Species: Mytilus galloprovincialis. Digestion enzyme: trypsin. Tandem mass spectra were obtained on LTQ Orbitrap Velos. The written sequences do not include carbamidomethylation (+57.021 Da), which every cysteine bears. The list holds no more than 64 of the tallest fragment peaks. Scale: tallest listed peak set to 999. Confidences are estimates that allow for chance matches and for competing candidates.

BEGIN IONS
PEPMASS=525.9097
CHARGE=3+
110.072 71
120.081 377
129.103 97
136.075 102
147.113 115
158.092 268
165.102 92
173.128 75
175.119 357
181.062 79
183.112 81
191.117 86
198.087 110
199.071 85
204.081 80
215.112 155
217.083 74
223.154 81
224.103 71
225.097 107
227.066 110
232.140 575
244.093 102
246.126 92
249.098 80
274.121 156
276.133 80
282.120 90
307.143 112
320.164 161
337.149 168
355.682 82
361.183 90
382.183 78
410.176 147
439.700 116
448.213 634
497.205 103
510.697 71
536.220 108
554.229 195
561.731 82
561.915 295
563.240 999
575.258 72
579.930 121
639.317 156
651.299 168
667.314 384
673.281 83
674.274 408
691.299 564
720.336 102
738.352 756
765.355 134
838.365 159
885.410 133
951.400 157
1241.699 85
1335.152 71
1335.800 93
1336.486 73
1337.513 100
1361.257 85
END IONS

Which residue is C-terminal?
R, arginine.

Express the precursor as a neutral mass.
Taking the proton mass 1.00728 off the m/z and then multiplying by 3 gives 1574.707 Da.

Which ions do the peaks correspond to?
110.072,immonium H
120.081,immonium F
158.092,y1-NH3
175.119,y1
199.071,internal SE-H2O
215.112,y2-NH3
217.083,internal SE
225.097,internal HS
232.140,y2
244.093,internal QD
276.133,internal FQ
282.120,y5^2+
337.149,y6-H2O^2+
361.183,y3
382.183,a4
410.176,b4
448.213,y4
497.205,b5
536.220,b6-H2O
554.229,b6
563.240,y5
575.258,y11-NH3^2+
639.317,a7
667.314,b7
673.281,y6-H2O
674.274,y6-NH3
691.299,y6
720.336,b8-H2O
738.352,b8
838.365,y7
885.410,b9

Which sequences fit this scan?
SGQHSGLAFQDSEGR [secure]

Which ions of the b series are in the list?
b4, b5, b6, b7, b8 and b9.

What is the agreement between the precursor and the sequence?
The calculated m/z comes out at 525.9097, for an error of 0.0 ppm.